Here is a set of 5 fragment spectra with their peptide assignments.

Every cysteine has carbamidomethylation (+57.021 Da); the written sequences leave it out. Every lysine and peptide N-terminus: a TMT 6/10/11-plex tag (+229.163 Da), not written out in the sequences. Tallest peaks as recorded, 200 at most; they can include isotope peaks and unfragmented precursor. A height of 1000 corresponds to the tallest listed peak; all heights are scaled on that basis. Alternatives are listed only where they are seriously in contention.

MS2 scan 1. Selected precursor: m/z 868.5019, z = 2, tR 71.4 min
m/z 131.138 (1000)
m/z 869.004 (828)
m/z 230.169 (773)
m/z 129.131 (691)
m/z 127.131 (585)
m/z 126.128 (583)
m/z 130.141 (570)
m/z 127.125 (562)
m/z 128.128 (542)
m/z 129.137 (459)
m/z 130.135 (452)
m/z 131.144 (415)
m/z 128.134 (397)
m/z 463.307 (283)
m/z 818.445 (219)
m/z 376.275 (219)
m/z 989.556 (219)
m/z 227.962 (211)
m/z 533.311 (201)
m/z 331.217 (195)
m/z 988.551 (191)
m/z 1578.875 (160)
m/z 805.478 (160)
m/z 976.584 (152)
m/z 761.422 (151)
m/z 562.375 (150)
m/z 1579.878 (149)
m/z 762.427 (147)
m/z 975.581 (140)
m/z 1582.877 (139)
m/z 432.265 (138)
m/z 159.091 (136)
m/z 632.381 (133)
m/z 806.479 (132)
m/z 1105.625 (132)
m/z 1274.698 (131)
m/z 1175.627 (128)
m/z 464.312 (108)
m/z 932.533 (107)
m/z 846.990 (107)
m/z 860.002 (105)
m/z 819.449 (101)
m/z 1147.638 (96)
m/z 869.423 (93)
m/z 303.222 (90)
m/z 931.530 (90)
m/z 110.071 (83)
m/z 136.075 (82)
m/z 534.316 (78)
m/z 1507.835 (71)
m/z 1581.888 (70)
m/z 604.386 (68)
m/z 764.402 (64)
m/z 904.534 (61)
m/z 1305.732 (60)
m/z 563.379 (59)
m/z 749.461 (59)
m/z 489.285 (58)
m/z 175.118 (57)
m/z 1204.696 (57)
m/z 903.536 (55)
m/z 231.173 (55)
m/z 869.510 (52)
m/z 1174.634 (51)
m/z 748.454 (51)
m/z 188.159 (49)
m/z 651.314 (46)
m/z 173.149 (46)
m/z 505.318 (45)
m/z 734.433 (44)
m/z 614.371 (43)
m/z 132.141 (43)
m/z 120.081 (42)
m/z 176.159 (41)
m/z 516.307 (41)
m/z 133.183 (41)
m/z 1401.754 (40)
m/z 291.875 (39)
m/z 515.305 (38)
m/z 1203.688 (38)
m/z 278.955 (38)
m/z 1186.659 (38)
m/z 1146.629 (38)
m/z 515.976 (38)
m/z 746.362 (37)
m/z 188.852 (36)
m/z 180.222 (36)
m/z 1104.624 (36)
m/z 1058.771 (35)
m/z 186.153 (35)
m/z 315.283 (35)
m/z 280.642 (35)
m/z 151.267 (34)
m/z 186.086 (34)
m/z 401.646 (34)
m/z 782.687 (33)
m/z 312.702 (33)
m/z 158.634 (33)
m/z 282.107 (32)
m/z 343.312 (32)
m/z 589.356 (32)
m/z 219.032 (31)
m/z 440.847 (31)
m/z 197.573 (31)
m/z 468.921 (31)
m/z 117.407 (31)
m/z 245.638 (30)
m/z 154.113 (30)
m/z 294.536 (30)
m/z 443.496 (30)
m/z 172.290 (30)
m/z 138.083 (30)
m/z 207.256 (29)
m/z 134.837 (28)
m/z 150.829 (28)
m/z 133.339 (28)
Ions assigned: 376.275 y1 +K, 463.307 y2 +S, 562.375 y3 +V, 748.454 y4 +W, 805.478 y5 +G, 975.581 y7 +GL, 1104.624 y8 +E, 1203.688 y9 +V, 331.217 b1 +T, 432.265 b2 +T, 533.311 b3 +T, 632.381 b4 +V, 761.422 b5 +E, 818.445 b6 +G, 931.530 b7 +L, 988.551 b8 +G, 1174.634 b9 +W, 1186.659 y9-NH3, 515.305 b3-H2O, 614.371 b4-H2O, 303.222 a1, 505.318 a3, 604.386 a4, 903.536 a7, 1146.629 a9, 159.091 immonium W, 230.169 cleaved tag, 126.128 tag reporter, 127.125 tag reporter, 127.131 tag reporter, 128.128 tag reporter, 128.134 tag reporter, 129.131 tag reporter, 129.137 tag reporter, 130.135 tag reporter, 130.141 tag reporter, 131.138 tag reporter, 131.144 tag reporter, 132.141 tag reporter isotope, 231.173 cleaved tag isotope, 464.312 y2 isotope, 534.316 b3 isotope, 563.379 y3 isotope, 762.427 b5 isotope, 806.479 y5 isotope, 819.449 b6 isotope, 904.534 a7 isotope, 976.584 y7 isotope, 989.556 b8 isotope
Call: TTTVEGLGWVSK (prob. 99%)
Elemental formula: C73[13C]8H132N16[15N]2O23
Theoretical neutral mass: 1734.9922 Da
Error: -1.7 ppm
Share of listed intensity explained: 71%
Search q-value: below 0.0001

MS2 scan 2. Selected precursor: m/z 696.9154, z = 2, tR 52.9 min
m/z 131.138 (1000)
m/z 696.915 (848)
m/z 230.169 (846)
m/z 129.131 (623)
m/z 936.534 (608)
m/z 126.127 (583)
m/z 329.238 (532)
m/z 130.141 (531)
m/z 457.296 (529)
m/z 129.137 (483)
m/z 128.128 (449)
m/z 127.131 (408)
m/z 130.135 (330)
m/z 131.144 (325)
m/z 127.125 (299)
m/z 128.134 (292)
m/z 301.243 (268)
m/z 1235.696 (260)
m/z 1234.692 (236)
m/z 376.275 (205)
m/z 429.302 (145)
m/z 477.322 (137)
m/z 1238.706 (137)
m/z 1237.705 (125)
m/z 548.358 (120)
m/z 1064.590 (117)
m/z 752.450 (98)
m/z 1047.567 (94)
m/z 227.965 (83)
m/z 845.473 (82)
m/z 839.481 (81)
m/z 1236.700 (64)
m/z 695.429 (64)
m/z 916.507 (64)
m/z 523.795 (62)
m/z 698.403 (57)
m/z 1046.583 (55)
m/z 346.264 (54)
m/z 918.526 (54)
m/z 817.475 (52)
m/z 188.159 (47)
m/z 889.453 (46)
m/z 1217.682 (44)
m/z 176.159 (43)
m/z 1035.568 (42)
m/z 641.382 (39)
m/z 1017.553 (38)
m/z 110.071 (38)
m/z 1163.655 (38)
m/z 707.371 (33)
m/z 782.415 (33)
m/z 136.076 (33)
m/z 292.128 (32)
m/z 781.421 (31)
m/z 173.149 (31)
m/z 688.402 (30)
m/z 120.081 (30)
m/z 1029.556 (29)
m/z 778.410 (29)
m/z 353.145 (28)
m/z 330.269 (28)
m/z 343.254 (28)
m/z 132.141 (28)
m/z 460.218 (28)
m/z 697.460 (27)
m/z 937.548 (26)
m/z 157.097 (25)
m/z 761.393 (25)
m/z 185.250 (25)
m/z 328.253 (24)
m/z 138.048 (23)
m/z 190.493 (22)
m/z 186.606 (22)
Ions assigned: 376.275 y1 +K, 477.322 y2 +T, 548.358 y3 +A, 752.450 y5 +GF, 839.481 y6 +S, 936.534 y7 +P, 1064.590 y8 +Q, 329.238 b1 +V, 457.296 b2 +Q, 641.382 b4 +PS, 845.473 b6 +GF, 916.507 b7 +A, 1017.553 b8 +T, 918.526 y7-H2O, 1046.583 y8-H2O, 1047.567 y8-NH3, 523.795 y8-H2O 2+, 301.243 a1, 429.302 a2, 817.475 a6, 688.402 precursor-NH3 2+, 696.915 precursor 2+, 292.128 int SGF, 460.218 int PSGFA, 120.081 immonium F, 230.169 cleaved tag, 126.127 tag reporter, 127.125 tag reporter, 127.131 tag reporter, 128.128 tag reporter, 128.134 tag reporter, 129.131 tag reporter, 129.137 tag reporter, 130.135 tag reporter, 130.141 tag reporter, 131.138 tag reporter, 131.144 tag reporter, 132.141 tag reporter isotope
Call: VQPSGFATK (prob. 99%)
Elemental formula: C58[13C]8H107N13[15N]2O17
Theoretical neutral mass: 1391.8178 Da
Error: -1.1 ppm
Share of listed intensity explained: 85%
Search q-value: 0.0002

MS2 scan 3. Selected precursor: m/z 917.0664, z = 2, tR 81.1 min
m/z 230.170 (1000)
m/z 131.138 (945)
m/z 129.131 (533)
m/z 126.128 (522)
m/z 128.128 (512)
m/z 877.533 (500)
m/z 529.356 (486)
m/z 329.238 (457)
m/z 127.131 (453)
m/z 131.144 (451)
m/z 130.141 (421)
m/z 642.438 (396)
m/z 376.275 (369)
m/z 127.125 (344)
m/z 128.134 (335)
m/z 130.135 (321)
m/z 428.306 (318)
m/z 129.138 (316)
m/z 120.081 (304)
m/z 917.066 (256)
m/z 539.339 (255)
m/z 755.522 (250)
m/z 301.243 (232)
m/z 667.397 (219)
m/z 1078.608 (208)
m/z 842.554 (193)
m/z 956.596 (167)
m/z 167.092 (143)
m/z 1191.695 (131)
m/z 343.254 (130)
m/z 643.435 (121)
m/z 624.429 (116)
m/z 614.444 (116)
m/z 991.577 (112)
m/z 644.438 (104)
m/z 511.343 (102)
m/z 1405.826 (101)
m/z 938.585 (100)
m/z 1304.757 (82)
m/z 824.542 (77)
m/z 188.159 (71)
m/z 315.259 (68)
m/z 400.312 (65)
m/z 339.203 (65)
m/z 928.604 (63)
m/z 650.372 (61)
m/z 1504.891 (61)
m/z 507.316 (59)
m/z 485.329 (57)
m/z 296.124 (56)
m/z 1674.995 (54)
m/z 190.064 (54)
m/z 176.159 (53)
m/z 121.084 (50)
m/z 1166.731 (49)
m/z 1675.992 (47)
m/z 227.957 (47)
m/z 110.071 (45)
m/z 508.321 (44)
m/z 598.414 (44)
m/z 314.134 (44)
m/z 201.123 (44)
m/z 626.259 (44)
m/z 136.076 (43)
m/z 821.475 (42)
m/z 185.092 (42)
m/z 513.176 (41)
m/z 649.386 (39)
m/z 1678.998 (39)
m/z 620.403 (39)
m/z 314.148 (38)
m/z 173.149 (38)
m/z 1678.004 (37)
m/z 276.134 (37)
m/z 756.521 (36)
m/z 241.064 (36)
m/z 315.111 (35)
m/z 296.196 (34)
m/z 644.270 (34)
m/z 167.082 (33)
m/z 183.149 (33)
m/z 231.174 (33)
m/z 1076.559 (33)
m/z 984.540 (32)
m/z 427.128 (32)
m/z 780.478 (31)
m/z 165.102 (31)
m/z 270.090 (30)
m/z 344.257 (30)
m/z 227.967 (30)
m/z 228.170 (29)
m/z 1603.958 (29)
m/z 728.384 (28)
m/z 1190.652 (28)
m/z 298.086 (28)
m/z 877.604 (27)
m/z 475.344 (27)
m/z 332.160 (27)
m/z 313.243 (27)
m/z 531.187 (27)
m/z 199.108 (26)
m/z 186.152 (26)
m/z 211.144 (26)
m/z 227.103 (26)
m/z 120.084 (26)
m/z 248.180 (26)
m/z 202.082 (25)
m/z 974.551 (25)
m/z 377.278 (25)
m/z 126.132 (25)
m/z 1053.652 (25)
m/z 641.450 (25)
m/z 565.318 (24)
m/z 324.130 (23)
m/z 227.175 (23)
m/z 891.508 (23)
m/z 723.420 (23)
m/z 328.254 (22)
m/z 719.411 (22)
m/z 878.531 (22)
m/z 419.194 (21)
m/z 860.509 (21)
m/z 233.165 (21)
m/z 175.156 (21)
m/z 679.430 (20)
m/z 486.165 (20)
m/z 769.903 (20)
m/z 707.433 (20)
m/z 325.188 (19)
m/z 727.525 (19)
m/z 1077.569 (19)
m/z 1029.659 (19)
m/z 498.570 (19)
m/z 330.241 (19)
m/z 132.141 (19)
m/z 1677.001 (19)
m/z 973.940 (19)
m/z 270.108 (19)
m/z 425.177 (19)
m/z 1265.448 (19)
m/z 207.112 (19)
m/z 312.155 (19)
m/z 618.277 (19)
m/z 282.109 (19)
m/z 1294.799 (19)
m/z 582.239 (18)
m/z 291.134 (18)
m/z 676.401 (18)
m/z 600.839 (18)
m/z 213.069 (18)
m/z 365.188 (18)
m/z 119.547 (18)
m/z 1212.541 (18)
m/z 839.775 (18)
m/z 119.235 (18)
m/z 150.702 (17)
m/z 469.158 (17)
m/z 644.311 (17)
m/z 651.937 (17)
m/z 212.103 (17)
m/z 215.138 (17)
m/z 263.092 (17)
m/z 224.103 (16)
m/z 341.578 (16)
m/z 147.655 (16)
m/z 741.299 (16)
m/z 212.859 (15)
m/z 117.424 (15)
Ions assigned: 376.275 y1 +K, 539.339 y2 +Y, 667.397 y3 +Q, 780.478 y4 +L, 877.533 y5 +P, 991.577 y6 +N, 1078.608 y7 +S, 1191.695 y8 +I, 1405.826 y10 +TI, 1504.891 y11 +V, 329.238 b1 +V, 428.306 b2 +V, 529.356 b3 +T, 642.438 b4 +I, 755.522 b5 +I, 842.554 b6 +S, 956.596 b7 +N, 1053.652 b8 +P, 1166.731 b9 +L, 1294.799 b10 +Q, 649.386 y3-H2O, 650.372 y3-NH3, 860.509 y5-NH3, 974.551 y6-NH3, 511.343 b3-H2O, 624.429 b4-H2O, 824.542 b6-H2O, 938.585 b7-H2O, 301.243 a1, 400.312 a2, 614.444 a4, 727.525 a5, 928.604 a7, 917.066 precursor 2+, 183.149 int PL-CO, 201.123 int VT, 202.082 int SN, 211.144 int PL, 212.103 int NP, 215.138 int TI, 227.175 int II, 325.188 int NPL, 339.203 int PLQ, 136.076 immonium Y, 230.170 cleaved tag, 126.128 tag reporter, 126.132 tag reporter, 127.125 tag reporter, 127.131 tag reporter, 128.128 tag reporter, 128.134 tag reporter, 129.131 tag reporter, 129.138 tag reporter, 130.135 tag reporter, 130.141 tag reporter, 131.138 tag reporter, 131.144 tag reporter, 132.141 tag reporter isotope, 231.174 cleaved tag isotope, 330.241 b1 isotope, 377.278 y1 isotope, 756.521 b5 isotope, 878.531 y5 isotope
Call: VVTIISNPLQYK (prob. 99%)
Elemental formula: C80[13C]8H147N17[15N]2O22
Theoretical neutral mass: 1832.1177 Da
Error: +0.3 ppm
Share of listed intensity explained: 77%
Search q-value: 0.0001

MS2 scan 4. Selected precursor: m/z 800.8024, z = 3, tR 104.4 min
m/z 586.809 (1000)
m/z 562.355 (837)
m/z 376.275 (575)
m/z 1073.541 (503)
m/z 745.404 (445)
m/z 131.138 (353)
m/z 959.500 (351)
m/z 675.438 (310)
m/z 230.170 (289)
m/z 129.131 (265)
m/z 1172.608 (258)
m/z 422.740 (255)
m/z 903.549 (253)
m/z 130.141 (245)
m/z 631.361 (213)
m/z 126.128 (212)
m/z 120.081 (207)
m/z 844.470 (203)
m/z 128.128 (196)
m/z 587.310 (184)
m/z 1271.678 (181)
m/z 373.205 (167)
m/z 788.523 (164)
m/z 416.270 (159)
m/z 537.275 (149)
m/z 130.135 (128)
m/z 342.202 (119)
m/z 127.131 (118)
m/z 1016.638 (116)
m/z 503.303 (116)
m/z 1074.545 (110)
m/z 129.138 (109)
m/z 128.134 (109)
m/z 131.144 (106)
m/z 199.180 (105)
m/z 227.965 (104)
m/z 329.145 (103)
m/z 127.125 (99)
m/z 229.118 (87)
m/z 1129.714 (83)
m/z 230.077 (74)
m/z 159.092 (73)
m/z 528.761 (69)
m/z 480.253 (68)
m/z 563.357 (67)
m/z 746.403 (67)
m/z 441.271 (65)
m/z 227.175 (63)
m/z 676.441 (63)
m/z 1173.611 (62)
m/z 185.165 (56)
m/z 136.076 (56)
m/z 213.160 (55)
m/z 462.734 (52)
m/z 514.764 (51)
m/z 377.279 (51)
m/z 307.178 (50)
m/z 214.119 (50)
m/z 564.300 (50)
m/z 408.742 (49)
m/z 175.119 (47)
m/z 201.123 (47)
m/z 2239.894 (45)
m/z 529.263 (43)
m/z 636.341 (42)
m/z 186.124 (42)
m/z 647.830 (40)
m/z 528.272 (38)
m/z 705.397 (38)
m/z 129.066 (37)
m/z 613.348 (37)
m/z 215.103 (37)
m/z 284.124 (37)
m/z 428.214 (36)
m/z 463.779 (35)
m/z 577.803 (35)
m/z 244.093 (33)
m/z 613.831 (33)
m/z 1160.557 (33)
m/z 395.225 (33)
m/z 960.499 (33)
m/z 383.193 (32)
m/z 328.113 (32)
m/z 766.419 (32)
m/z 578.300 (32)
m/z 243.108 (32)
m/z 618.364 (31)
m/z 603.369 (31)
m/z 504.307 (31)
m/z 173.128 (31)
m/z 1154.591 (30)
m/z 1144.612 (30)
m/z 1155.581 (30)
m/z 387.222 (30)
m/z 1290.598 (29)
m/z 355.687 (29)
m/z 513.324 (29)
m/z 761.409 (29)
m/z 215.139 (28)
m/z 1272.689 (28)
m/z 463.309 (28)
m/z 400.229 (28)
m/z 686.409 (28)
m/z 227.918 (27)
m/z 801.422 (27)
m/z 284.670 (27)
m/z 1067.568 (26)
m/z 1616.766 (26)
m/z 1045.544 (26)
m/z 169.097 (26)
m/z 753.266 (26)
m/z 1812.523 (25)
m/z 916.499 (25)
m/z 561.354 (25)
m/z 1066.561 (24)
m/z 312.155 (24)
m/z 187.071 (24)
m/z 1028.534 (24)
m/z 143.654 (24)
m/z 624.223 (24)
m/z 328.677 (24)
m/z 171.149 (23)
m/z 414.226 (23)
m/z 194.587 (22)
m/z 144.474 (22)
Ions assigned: 376.275 y1 +K, 562.355 y2 +W, 675.438 y3 +L, 788.523 y4 +L, 903.549 y5 +D, 1016.638 y6 +I, 1129.714 y7 +L, 416.270 b2 +SV, 503.303 b3 +S, 631.361 b4 +Q, 745.404 b5 +N, 844.470 b6 +V, 959.500 b7 +D, 1073.541 b8 +N, 1172.608 b9 +V, 1271.678 b10 +V, 613.348 b4-H2O, 1154.591 b9-H2O, 603.369 a4, 1045.544 a8, 1144.612 a9, 185.165 int VL-CO, 186.124 int NV-CO, 199.180 int LI-CO, 201.123 int ID-CO, 213.160 int VL, 214.119 int NV, 215.103 int VD, 227.175 int LI, 229.118 int ID, 230.077 int DN, 243.108 int QN, 329.145 int NVD, 342.202 int LID, 428.214 int VDNV, 441.271 int VLID, 159.092 immonium W, 230.170 cleaved tag, 126.128 tag reporter, 127.125 tag reporter, 127.131 tag reporter, 128.128 tag reporter, 128.134 tag reporter, 129.131 tag reporter, 129.138 tag reporter, 130.135 tag reporter, 130.141 tag reporter, 131.138 tag reporter, 131.144 tag reporter, 377.279 y1 isotope, 504.307 b3 isotope, 563.357 y2 isotope, 676.441 y3 isotope, 746.403 b5 isotope, 960.499 b7 isotope, 1074.545 b8 isotope, 1173.611 b9 isotope, 1272.689 b10 isotope
Call: SVSQNVDNVVLIDLLWK (prob. 99%)
Elemental formula: C104[13C]8H184N24[15N]2O31
Theoretical neutral mass: 2399.3830 Da
Error: +1.0 ppm
Share of listed intensity explained: 68%
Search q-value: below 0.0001

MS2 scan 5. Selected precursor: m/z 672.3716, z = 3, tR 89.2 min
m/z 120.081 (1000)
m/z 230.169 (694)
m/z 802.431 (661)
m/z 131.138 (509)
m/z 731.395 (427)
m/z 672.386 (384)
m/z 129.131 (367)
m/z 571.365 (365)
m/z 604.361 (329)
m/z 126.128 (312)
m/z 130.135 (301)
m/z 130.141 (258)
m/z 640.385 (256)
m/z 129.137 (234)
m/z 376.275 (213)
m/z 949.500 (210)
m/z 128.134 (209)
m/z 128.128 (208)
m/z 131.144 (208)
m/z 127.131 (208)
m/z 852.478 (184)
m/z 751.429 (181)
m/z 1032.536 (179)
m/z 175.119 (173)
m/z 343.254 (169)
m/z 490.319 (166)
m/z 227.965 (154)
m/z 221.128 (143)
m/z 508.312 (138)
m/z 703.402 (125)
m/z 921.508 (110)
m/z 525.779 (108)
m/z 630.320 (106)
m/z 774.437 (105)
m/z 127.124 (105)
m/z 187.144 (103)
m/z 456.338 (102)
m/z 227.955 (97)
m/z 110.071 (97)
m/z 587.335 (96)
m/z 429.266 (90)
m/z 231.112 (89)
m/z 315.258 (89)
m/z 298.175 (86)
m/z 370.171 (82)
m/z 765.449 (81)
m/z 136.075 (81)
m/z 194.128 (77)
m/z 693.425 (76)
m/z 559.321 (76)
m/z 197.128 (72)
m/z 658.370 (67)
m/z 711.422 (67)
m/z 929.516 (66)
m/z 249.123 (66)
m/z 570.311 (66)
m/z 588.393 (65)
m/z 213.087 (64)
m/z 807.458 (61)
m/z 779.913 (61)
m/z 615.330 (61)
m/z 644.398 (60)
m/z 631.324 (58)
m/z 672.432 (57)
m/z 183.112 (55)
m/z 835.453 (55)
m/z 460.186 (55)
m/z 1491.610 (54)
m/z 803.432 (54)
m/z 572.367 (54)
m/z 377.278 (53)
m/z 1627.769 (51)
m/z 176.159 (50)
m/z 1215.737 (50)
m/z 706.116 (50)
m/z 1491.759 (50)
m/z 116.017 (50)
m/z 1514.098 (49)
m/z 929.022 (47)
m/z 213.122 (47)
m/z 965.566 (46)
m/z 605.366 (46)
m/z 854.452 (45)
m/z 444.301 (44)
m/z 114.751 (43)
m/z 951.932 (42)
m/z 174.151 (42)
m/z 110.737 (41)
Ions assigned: 376.275 y1 +K, 490.319 y2 +N, 604.361 y3 +N, 751.429 y4 +F, 852.478 y5 +T, 965.566 y6 +L, 343.254 b1 +I, 456.338 b2 +I, 571.365 b3 +D, 731.395 b4 +C, 802.431 b5 +A, 949.500 b6 +F, 587.335 y3-NH3, 835.453 y5-NH3, 1032.536 b7-H2O, 315.258 a1, 703.402 a4, 774.437 a5, 921.508 a6, 221.128 int FT-CO, 231.112 int FT-H2O, 249.123 int FT, 460.186 int IDCA, 120.081 immonium F, 230.169 cleaved tag, 126.128 tag reporter, 127.124 tag reporter, 127.131 tag reporter, 128.128 tag reporter, 128.134 tag reporter, 129.131 tag reporter, 129.137 tag reporter, 130.135 tag reporter, 130.141 tag reporter, 131.138 tag reporter, 131.144 tag reporter, 377.278 y1 isotope, 572.367 b3 isotope, 605.366 y3 isotope, 803.432 b5 isotope
Call: IIDCAFTLTFNNK (prob. 99%)
Elemental formula: C86[13C]8H149N19[15N]2O25S
Theoretical neutral mass: 2014.0963 Da
Error: -1.7 ppm
Share of listed intensity explained: 70%
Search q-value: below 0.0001

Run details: Sample species: Drosophila melanogaster. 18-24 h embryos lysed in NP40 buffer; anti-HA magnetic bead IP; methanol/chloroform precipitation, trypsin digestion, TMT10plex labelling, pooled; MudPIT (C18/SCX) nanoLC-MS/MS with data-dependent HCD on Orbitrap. Experimental condition: material: embryos; time: 18-24 h after egg laying; extract: anti-HA immunoprecipitation; mixed conditions: BRWD3-HA IP and Oregon-R control IP, 3 replicates each. Cleavage enzyme: trypsin. MS instrument: Orbitrap Fusion | fragmentation: HCD.